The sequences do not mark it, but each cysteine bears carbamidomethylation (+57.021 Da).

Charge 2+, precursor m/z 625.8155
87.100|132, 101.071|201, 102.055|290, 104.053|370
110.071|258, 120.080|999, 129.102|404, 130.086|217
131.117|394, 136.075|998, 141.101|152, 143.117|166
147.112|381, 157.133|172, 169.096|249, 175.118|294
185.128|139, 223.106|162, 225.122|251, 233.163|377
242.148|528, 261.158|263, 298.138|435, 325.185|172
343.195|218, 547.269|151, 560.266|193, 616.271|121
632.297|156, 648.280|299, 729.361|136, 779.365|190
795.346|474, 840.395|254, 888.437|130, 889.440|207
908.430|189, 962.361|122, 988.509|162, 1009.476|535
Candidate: IQTIFGEEADK, probability 99%
Mods: none
Chemical formula: C55H87N13O20
Monoisotopic mass: 1249.6190 Da
Precursor mass error: -2.1 ppm
Bond coverage: 5 of 10
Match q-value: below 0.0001
Observed mass: 1249.616 Da
Annotated peaks:
ion	m/z
y1 +K	147.112
y6	648.280
y7 +F	795.346
y8 +I	908.430
y9 +T	1009.476
b2 +IQ	242.148
b3 +T	343.195
y1-18	129.102
y1-17	130.086
y10-18(2+)	560.266
b2-17	225.122
b3-18	325.185
Imm-Q	101.071
Imm-E	102.055
Imm-F	120.080

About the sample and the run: Sample organism: Sparus aurata. Sample conditions: material: skin mucus; treatment: repeated net-handling. Enzyme used for proteolysis: trypsin. Instrument = Q Exactive.